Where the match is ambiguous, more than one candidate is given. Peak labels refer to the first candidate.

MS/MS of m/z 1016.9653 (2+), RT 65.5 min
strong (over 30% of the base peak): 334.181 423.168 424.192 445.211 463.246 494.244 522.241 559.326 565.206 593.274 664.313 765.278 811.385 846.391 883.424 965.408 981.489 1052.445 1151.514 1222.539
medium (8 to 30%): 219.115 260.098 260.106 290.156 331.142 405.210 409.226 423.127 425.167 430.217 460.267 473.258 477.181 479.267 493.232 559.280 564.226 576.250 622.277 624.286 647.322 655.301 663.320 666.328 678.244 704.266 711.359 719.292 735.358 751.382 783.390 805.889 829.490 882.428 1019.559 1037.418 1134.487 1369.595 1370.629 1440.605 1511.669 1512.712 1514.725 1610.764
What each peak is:
* 564.226 = y4
* 965.408 = y8
* 1052.445 = y9 +S
* 1151.514 = y10 +V
* 576.250 = y10++
* 1222.539 = y11 +A
* 1369.595 = y12 +F
* 1511.669 = y14 +AA
* 1610.764 = y15 +V
* 805.889 = y15++
* 260.106 = b2 +MQ
* 423.168 = b3 +Y
* 522.241 = b4 +V
* 593.274 = b5 +A
* 664.313 = b6 +A
* 811.385 = b7 +F
* 882.428 = b8 +A
* 981.489 = b9 +V
* 1134.487 = y10-NH3
* 494.244 = a4
* 783.390 = a7
* 219.115 = internal AF
Peptide call: MQYVAAFAVSSISNNC[+57.0215]DR, confident
Modified residues: carbamidomethylation on C16
Theoretical neutral mass: 2031.9142 Da
Intensity explained: 46%
Cleavages seen: 10 of 17
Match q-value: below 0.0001
Neutral mass: 2031.916 Da

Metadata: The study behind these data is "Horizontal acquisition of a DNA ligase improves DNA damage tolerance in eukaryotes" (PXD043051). Derived from Adineta vaga. Recorded for this sample: material: whole animal soluble protein extract. Proteins were cut into peptides with trypsin. Instrument of acquisition: timsTOF Pro.